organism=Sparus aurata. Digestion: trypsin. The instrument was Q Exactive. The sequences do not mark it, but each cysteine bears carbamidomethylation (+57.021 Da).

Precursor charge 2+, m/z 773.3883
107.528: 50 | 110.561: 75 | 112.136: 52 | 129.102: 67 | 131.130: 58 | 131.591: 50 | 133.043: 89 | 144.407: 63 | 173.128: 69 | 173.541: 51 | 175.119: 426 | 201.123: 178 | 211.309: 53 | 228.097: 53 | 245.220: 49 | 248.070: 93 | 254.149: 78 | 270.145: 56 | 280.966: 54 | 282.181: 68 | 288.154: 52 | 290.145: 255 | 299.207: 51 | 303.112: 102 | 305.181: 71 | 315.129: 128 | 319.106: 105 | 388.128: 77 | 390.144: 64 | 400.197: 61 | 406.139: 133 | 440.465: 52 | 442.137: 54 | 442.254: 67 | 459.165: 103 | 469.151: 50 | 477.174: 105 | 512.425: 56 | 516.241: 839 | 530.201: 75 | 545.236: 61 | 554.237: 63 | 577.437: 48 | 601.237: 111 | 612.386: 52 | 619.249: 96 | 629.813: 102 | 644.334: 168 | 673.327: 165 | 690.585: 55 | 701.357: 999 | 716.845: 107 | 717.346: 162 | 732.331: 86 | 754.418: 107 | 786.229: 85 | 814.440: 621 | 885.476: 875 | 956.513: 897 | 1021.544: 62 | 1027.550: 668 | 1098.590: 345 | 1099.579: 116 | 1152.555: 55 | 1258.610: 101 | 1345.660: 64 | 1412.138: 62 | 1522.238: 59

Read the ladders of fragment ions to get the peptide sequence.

With a charge of 2+, the precursor at m/z 773.3883 amounts to 1544.762 Da as a neutral molecule.

y ions, from the C-terminus, starting at water plus a proton (19.018):
y1 175.119: +156.101 = R
y2 290.145: +115.026 = D
y4 516.241: +226.096 = a gap consistent with E + P
y5 644.334: +128.093 = K
y6 701.357: +57.023 = G
y7 814.440: +113.083 = L/I
y8 885.476: +71.036 = A
y9 956.513: +71.037 = A
y10 1027.550: +71.037 = A
y11 1098.590: +71.040 = A
y12 1258.610: +160.020 = C(+57.02)
y13 1345.660: +87.050 = S
The last y ion falls 200.11 short of MH+, which corresponds to a gap consistent with L/I + S, or T + V

We read the b series from the N-terminus, starting from a proton (1.007):
b2 201.123: +200.116 = a gap consistent with L/I + S, or T + V
b3 288.154: +87.031 = S
b ion 732.331: +444.177 = a gap (residues unknown)

Together the steps give [200.116 Da]SCAAAALGK[226.096 Da]DR, with each open stretch written as its mass. Leu and Ile weigh the same, so both are written L.

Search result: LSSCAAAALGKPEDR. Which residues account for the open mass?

LS weighs 200.116, for the gap of 200.116.
PE weighs 226.095, for the gap of 226.096.
The peptide's calculated mass is 1544.762 Da.

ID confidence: 0.99
Fragment ions: y1+ 175.12, y2+ 290.15, y4+ 516.24, y5+ 644.33, y6+ 701.36, y7+ 814.44, y8+ 885.48, y9+ 956.51, y10+ 1027.55, y11+ 1098.59, y12+ 1258.61, y12++ 629.81, y13+ 1345.66, y13++ 673.33, y14++ 716.85, b2+ 201.12, b3+ 288.15, b8+ 732.33, b3-H2O+ 270.15, a2+ 173.13, int SC 248.07, int LGK 299.21, int CAA 303.11, int SCA 319.11, int SCAA 390.14, int SSCA 406.14, C(cam) immonium 133.04, y14++ iso1 717.35